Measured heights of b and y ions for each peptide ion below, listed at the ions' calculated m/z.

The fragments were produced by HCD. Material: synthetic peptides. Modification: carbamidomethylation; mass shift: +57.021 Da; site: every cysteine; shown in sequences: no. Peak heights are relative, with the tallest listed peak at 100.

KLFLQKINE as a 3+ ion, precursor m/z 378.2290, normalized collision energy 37
[
(148.060 56.7) (y1)
(242.186 36.4) (b2)
(262.103 17.6) (y2)
(389.255 100.0) (b3)
(502.339 30.1) (b4)
(503.282 19.4) (y4)
(630.397 19.4) (b5)
]

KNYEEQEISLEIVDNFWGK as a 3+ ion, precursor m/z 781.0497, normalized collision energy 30
[
(136.074 8.9) (immonium Y)
(147.113 8.2) (y1)
(204.134 41.6) (y2)
(390.214 42.7) (y3)
(396.680 4.0) (b6²⁺)
(406.208 4.6) (b3)
(433.214 2.0) (y7²⁺)
(461.201 11.5) (b7²⁺)
(489.756 1.7) (y8²⁺)
(517.743 1.8) (b8²⁺)
(535.251 11.3) (b4)
(537.282 17.6) (y4)
(554.277 3.7) (y9²⁺)
(561.259 19.3) (b9²⁺)
(617.801 3.4) (b10²⁺)
(651.325 31.3) (y5)
(664.294 17.9) (b5)
(682.322 14.4) (b11²⁺)
(766.352 69.1) (y6)
(792.352 21.2) (b6)
(865.420 100.0) (y7)
(921.395 61.4) (b7)
(976.468 6.3) (b16²⁺)
(978.504 58.8) (y8)
(1034.479 33.8) (b8)
(1107.547 40.7) (y9)
(1121.511 29.7) (b9)
(1220.631 11.4) (y10)
(1234.595 10.5) (b10)
(1307.663 21.3) (y11)
(1363.638 27.5) (b11)
(1476.722 1.6) (b12)
]

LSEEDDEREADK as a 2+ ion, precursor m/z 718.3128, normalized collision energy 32
[
(147.113 29.2) (y1)
(201.123 17.1) (b2)
(262.140 10.9) (y2)
(333.177 9.6) (y3)
(553.733 15.4) (y9²⁺)
(618.255 33.5) (y10²⁺)
(661.771 100.0) (y11²⁺)
(747.363 24.3) (y6)
(862.390 10.9) (y7)
(974.406 13.3) (b8)
(977.417 33.5) (y8)
(1106.460 20.9) (y9)
(1235.502 23.3) (y10)
(1289.513 23.5) (b11)
(1322.534 18.1) (y11)
]

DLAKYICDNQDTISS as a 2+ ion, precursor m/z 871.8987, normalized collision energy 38
[
(106.050 10.6) (y1)
(193.082 43.3) (y2)
(229.118 100.0) (b2)
(300.155 34.4) (b3)
(306.166 3.4) (y3)
(428.250 28.1) (b4)
(432.718 1.6) (b7²⁺)
(547.253 4.3) (b9²⁺)
(591.314 87.9) (b5)
(611.282 7.5) (b10²⁺)
(704.398 50.3) (b6)
(864.428 11.7) (b7)
(979.455 15.5) (b8)
(1093.498 9.4) (b9)
(1221.557 2.6) (b10)
(1336.584 5.9) (b11)
(1437.631 1.8) (b12)
]

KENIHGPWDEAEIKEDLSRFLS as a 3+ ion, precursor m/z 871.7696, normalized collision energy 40
[
(106.050 5.6) (y1)
(110.071 96.5) (immonium H)
(258.145 16.7) (b2)
(372.188 10.8) (b3)
(485.272 13.5) (b4)
(539.259 24.1) (b9²⁺)
(547.796 10.1) (y9²⁺)
(603.781 16.2) (b10²⁺)
(609.336 29.4) (y5)
(622.331 45.6) (b5)
(639.299 10.7) (b11²⁺)
(679.352 22.9) (b6)
(722.420 84.8) (y6)
(837.446 53.6) (y7)
(966.489 100.0) (y8)
(1077.511 18.2) (b9)
(1094.584 67.7) (y9)
(1206.554 9.8) (b10)
(1207.668 25.7) (y10)
]

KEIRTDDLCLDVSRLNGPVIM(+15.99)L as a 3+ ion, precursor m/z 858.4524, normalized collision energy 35
[
(132.102 9.2) (y1)
(258.145 10.3) (b2)
(279.137 100.0) (y2)
(371.229 6.6) (b3)
(392.221 25.8) (y3)
(429.719 10.9) (b7²⁺)
(486.261 10.6) (b8²⁺)
(527.330 11.3) (b4)
(566.277 14.1) (b9²⁺)
(588.343 5.9) (y5)
(622.819 8.5) (b10²⁺)
(628.378 28.7) (b5)
(680.332 27.3) (b11²⁺)
(743.405 32.3) (b6)
(851.433 23.8) (b14²⁺)
(907.975 7.7) (b15²⁺)
(964.997 23.2) (b16²⁺)
(971.516 17.5) (b8)
(993.507 82.6) (b17²⁺)
(1042.034 12.7) (b18²⁺)
(1091.568 98.6) (b19²⁺)
(1148.110 31.1) (b20²⁺)
(1359.657 10.2) (b11)
]

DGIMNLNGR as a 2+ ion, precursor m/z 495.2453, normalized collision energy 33
[
(173.056 4.5) (b2)
(175.119 9.4) (y1)
(232.140 5.2) (y2)
(286.140 21.5) (b3)
(346.183 18.9) (y3)
(352.679 1.8) (y6²⁺)
(409.221 0.4) (y7²⁺)
(417.180 0.5) (b4)
(459.267 23.2) (y4)
(531.223 0.4) (b5)
(573.310 60.4) (y5)
(644.307 0.7) (b6)
(704.351 100.0) (y6)
(817.435 2.6) (y7)
]

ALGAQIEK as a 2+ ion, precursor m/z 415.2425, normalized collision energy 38
[
(147.113 33.1) (y1)
(185.128 34.6) (b2)
(242.150 19.1) (b3)
(276.155 45.4) (y2)
(313.187 6.2) (b4)
(389.239 45.9) (y3)
(517.298 10.2) (y4)
(588.335 12.5) (y5)
(645.357 100.0) (y6)
(758.441 4.7) (y7)
]

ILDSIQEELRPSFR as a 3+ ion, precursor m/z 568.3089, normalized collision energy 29
[
(175.119 8.5) (y1)
(227.175 16.9) (b2)
(342.202 3.7) (b3)
(388.232 2.3) (y6²⁺)
(506.272 6.0) (y4)
(517.275 2.6) (y8²⁺)
(581.304 10.5) (y9²⁺)
(599.327 15.2) (b10²⁺)
(637.846 7.0) (y10²⁺)
(647.854 1.9) (b11²⁺)
(662.373 6.6) (y5)
(681.362 22.4) (y11²⁺)
(738.876 100.0) (y12²⁺)
(764.904 3.1) (b13²⁺)
(795.418 30.2) (y13²⁺)
(928.462 3.7) (b8)
]

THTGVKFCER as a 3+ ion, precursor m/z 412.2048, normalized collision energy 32
[
(175.119 17.6) (y1)
(239.114 71.4) (b2)
(304.162 9.1) (y2)
(306.134 13.0) (y4²⁺)
(312.677 1.4) (b6²⁺)
(340.162 6.6) (b3)
(370.181 28.8) (y5²⁺)
(397.183 8.9) (b4)
(419.716 7.5) (y6²⁺)
(448.226 24.9) (y7²⁺)
(464.192 62.5) (y3)
(496.251 11.5) (b5)
(498.750 73.2) (y8²⁺)
(567.280 10.5) (y9²⁺)
(611.261 100.0) (y4)
(739.356 31.4) (y5)
(838.424 3.7) (y6)
(895.445 4.4) (y7)
]

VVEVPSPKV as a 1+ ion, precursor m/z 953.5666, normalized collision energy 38
[
(199.144 92.0) (b2)
(246.181 27.0) (y2)
(328.187 78.8) (b3)
(343.234 100.0) (y3)
(427.255 5.8) (b4)
(430.266 23.6) (y4)
(527.319 33.6) (y5)
(626.387 7.5) (y6)
]

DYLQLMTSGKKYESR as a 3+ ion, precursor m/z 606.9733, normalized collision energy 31
[
(175.119 11.0) (y1)
(262.151 23.2) (y2)
(279.098 78.1) (b2)
(341.680 1.3) (y5²⁺)
(391.194 5.0) (y3)
(392.182 15.5) (b3)
(434.238 5.0) (y7²⁺)
(477.754 10.3) (y8²⁺)
(520.240 6.2) (b4)
(528.278 28.2) (y9²⁺)
(554.257 12.7) (y4)
(593.798 60.9) (y10²⁺)
(633.324 4.3) (b5)
(633.332 4.3) (b11²⁺)
(650.340 100.0) (y11²⁺)
(682.352 12.9) (y5)
(714.369 83.0) (y12²⁺)
(714.863 55.7) (b12²⁺)
(770.911 81.6) (y13²⁺)
(810.447 3.7) (y6)
(867.468 8.0) (y7)
(954.500 10.1) (y8)
(1055.548 15.4) (y9)
(1186.589 10.0) (y10)
(1299.673 3.8) (y11)
]

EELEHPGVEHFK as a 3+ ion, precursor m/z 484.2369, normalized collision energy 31
[
(147.113 11.7) (y1)
(216.124 2.3) (y3²⁺)
(259.092 4.8) (b2)
(280.645 1.0) (y4²⁺)
(294.181 21.1) (y2)
(358.690 1.0) (y6²⁺)
(407.216 44.0) (y7²⁺)
(431.240 15.0) (y3)
(475.746 33.8) (y8²⁺)
(540.267 16.1) (y9²⁺)
(560.283 10.7) (y4)
(596.809 31.7) (y10²⁺)
(638.278 1.1) (b5)
(659.351 4.8) (y5)
(661.330 4.7) (y11²⁺)
(716.373 21.1) (y6)
(813.425 100.0) (y7)
(950.484 3.8) (y8)
(1079.527 0.8) (y9)
]